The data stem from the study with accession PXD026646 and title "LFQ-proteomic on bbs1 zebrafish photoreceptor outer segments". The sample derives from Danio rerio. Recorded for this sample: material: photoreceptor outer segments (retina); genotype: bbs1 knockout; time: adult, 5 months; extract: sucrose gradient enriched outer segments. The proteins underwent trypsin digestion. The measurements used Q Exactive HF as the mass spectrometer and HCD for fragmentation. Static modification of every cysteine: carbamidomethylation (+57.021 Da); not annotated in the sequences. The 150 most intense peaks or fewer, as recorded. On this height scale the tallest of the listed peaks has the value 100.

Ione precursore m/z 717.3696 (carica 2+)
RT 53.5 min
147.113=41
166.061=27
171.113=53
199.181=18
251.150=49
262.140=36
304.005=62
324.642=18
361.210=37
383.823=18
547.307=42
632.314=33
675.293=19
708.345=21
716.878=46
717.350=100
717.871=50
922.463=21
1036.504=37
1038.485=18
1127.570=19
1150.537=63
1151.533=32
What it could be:
1. VAINNM(ox)DLSVVDK, near certain
Modified residues: oxidation on M6; Chemical formula: C60H104N16O22S; Cleavages seen: 8 of 12; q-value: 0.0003; From protein: Dolichyl-diphosphooligosaccharide--protein glycosyltransferase subunit 2 isoform X1 (rpn2, A0AC58GPH3); Taxon: Danio rerio; Order not shown by the fragments: V1-A2, M6-L8, S9-V10
Peak assignments:
147.113	y1
171.113	b2
262.140	y2
361.210	y3
547.307	y5
632.314	y11^2
922.463	y8
1036.504	y9
1150.537	y10
1151.533	y10 isotope